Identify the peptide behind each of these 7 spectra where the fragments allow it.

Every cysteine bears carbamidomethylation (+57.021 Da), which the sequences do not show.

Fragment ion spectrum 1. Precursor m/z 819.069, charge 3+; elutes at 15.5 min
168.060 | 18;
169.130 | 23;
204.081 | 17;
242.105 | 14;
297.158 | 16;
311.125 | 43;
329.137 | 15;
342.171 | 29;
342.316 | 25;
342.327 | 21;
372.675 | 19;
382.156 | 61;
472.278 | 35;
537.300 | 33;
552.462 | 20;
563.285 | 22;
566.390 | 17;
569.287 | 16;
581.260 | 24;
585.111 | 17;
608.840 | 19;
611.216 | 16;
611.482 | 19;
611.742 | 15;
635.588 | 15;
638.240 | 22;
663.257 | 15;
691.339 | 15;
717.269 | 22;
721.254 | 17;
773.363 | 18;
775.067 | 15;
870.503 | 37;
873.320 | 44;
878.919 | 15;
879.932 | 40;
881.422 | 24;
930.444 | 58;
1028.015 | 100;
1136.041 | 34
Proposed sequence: SPGSAPVTVIYNNNNRPSDIPSR (90%)
Cleavages seen: 6 of 22
From protein: Ig-like domain-containing protein (A0A8V0ZZH6)
Taxon: Gallus gallus
Explained peaks: 382.156 b5-H2O, 930.444 y16++, 311.125 b4-H2O, 879.932 y15++, 472.278 y4, 1136.041 y21++, 342.171 y3-NH3, 569.287 y5-H2O, 329.137 b4, 242.105 b3

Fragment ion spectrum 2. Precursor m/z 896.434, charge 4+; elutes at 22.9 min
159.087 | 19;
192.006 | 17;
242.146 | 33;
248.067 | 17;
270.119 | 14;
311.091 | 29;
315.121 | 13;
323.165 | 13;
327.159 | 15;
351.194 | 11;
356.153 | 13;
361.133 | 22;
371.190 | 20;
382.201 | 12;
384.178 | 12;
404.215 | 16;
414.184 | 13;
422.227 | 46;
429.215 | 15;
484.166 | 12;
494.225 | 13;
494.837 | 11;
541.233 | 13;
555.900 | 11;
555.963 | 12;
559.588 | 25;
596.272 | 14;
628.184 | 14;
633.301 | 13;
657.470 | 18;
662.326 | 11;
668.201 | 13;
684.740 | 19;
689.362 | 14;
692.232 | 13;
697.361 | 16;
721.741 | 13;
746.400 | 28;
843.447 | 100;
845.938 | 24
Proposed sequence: GAIEWEGIESGSVEQAVAKFFSASCVPGATIEQK (60%)
Explained peaks: 843.447 y8, 422.227 y8++, 242.146 b3, 746.400 y7, 361.133 internal ESGS, 371.190 b4, 159.087 Imm-W, 404.215 y3, 327.159 internal PGAT, 429.215 internal IEW, 689.362 y6

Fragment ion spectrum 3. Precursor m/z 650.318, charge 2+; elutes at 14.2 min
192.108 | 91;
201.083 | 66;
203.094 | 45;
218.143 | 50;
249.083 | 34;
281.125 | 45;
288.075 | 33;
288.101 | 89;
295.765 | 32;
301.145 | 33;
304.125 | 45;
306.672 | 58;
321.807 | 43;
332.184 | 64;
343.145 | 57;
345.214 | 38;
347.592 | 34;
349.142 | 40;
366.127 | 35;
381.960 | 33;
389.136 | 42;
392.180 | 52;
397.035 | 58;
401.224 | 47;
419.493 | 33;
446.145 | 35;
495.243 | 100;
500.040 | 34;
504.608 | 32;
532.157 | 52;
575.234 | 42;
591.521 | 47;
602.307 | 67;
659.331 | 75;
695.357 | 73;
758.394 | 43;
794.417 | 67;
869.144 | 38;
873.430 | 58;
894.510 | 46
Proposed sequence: GTM(+15.99)TVVTVYNAK (90%)
Cleavages seen: 5 of 11
Explained peaks: 495.243 y4, 695.357 y6, 794.417 y7, 332.184 y3, 218.143 y2, 401.224 internal TVVT, 389.136 b4-H2O, 349.142 internal YNA

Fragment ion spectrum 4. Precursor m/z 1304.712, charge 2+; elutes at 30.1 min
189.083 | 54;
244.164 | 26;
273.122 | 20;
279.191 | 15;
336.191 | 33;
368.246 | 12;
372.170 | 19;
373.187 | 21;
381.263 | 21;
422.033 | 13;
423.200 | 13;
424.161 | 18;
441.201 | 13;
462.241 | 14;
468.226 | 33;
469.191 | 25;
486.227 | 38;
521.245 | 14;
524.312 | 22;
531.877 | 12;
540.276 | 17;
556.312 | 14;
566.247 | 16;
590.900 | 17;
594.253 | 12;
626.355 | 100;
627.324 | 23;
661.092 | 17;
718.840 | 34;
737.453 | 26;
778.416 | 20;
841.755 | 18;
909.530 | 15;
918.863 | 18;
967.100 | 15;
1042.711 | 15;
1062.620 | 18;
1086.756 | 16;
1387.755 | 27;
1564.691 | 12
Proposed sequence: TGNVNPLVVDLVTYTLGLLPSPTPK (90%)
Cleavages seen: 6 of 24
From protein: Apolipoprotein B (APOB, A0A8V0XV56)
Taxon: Gallus gallus
Explained peaks: 626.355 y6, 486.227 b5, 468.226 b5-H2O, 1387.755 y13, 244.164 y2, 469.191 b5-NH3, 778.416 b8-NH3, 273.122 b3, 566.247 b6-NH3, 909.530 y9

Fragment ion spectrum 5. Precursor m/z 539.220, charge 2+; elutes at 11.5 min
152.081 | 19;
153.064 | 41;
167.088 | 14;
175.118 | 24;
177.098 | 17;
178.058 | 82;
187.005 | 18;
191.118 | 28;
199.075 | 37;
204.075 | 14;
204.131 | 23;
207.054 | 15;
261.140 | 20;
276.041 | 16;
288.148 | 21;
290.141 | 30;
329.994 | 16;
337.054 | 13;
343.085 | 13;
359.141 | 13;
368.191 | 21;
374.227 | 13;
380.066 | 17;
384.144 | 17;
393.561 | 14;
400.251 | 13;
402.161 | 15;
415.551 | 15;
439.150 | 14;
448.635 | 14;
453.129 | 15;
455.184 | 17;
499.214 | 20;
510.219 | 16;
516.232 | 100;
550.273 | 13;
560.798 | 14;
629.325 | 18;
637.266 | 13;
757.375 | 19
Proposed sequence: CCQLPEDR (99%)
Cleavages seen: 5 of 7
From protein: Albumin (ALB, A0A8V0XJ14)
Taxon: Gallus gallus
Explained peaks: 516.232 y4, 290.141 y2, 175.118 y1, 499.214 y4-NH3, 757.375 y6, 629.325 y5, 402.161 y3-NH3

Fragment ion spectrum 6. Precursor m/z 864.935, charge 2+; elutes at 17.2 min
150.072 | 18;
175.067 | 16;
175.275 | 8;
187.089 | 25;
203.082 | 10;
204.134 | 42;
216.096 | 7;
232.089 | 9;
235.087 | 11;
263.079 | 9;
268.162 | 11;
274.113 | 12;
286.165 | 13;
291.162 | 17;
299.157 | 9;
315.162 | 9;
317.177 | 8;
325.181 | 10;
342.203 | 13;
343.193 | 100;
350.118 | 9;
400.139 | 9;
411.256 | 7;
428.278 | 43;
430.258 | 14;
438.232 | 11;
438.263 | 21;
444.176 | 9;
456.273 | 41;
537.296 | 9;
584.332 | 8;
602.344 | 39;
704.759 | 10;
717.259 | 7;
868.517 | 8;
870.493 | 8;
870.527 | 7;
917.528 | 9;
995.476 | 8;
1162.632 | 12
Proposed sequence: FSGSTSGSTGTLTITGVR (60%)
Explained peaks: 1162.632 y12, 274.113 b3-H2O, 917.528 y9

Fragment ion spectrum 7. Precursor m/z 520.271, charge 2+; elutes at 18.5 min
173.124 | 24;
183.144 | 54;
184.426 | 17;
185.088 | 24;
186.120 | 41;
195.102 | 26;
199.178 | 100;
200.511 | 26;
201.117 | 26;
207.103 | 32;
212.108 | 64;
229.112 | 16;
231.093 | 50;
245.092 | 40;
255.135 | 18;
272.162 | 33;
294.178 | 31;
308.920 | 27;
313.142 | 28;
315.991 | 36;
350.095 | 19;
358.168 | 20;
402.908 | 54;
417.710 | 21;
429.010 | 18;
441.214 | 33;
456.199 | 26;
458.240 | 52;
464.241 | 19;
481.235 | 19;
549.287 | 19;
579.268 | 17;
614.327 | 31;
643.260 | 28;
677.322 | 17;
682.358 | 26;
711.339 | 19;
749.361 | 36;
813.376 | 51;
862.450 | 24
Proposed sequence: ILGIDSM(+15.99)FK (99%)
Cleavages seen: 4 of 8
Explained peaks: 199.178 a2, 813.376 y7, 441.214 y3, 294.178 y2, 643.260 y5, 313.142 y5-H2O++, 579.268 y5-CH4SO

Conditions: The sample was sourced from Gallus gallus. Serum proteins reduced with DTT, alkylated with iodoacetamide, trypsin-digested; nanoLC on C18 (30 min gradient) coupled to Bruker impact II Q-TOF, positive-mode CID MS/MS; each sample injected in triplicate. Digestion: trypsin.